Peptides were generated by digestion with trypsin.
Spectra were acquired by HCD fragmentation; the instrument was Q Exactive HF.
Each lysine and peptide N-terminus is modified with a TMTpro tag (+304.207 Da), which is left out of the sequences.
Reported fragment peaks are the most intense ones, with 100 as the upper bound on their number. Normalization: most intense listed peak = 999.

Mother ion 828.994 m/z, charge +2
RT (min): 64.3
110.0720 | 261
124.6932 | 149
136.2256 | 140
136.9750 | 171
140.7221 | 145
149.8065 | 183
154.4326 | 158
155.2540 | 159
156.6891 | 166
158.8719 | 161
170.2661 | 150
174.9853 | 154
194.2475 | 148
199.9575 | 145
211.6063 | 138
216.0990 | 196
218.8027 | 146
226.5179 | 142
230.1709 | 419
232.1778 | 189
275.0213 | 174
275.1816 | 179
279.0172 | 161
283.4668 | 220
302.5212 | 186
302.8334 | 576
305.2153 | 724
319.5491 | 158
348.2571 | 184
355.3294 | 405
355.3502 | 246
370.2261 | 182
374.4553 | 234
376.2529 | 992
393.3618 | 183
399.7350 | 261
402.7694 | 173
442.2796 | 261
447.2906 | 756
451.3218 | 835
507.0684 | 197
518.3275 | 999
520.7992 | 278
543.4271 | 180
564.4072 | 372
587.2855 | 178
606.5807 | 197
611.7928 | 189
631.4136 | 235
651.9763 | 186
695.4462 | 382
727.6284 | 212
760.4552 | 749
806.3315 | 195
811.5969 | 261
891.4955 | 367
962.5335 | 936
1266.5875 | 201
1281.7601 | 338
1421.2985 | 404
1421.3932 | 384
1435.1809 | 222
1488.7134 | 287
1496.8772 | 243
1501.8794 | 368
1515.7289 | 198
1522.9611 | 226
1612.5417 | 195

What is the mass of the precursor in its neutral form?
Computed: 1655.973 Da. Method: (m/z − 1.00728) × 2.

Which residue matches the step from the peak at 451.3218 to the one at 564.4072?
The step is 113.0854; leucine or isoleucine (L/I) has residue mass 113.0841 and matches it.

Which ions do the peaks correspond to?
451.3218 y1; 564.4072 y2; 695.4462 y3; 376.2529 b1; 447.2906 b2; 518.3275 b3; 631.4136 b4; 760.4552 b5; 891.4955 b6; 962.5335 b7; 348.2571 a1; 305.2153 whole tag

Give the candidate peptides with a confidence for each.
AAALEMAMIK
Chance of being right: 99%

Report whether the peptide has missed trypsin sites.
None.